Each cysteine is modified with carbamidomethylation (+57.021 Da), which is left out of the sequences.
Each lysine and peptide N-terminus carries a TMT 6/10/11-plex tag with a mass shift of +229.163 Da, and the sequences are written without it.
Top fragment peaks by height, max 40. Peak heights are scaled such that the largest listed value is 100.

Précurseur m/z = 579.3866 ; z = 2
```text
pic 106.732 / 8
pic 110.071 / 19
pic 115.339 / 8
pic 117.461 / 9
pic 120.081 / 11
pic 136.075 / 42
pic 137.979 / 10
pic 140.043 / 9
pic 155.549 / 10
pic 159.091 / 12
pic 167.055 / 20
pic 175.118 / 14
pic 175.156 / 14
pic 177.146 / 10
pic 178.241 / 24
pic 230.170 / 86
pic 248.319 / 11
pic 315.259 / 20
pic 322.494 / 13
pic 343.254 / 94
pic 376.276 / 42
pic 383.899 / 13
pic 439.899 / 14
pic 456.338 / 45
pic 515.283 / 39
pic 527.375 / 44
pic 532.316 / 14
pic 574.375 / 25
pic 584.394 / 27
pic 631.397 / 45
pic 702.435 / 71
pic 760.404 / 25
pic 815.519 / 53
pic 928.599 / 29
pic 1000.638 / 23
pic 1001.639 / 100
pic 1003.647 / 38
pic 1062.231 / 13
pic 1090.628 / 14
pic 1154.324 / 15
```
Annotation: 376.276 (y1); 574.375 (y3); 631.397 (y4); 702.435 (y5); 815.519 (y6); 343.254 (b1); 456.338 (b2); 527.375 (b3); 584.394 (b4); 315.259 (a1); 230.170 (tag ion)
Likeliest peptide: LIAGPTK
How sure: 98%
Mods: only the fixed ones
Chemical formula: C48[13C]8H98N10[15N]2O13
Monoisotopic mass: 1156.7585 Da
Precursor error: +0.1 ppm
Backbone bonds with an ion: 5 of 6
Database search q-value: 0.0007
Protein's organism: Felis catus
Order not shown by the fragments: P5-T6

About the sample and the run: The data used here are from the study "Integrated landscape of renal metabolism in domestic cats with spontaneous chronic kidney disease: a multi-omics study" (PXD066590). organism=Felis catus. Sample conditions: material: kidney medulla. Peptides were produced with trypsin as the protease. Data were collected on Orbitrap Fusion Lumos.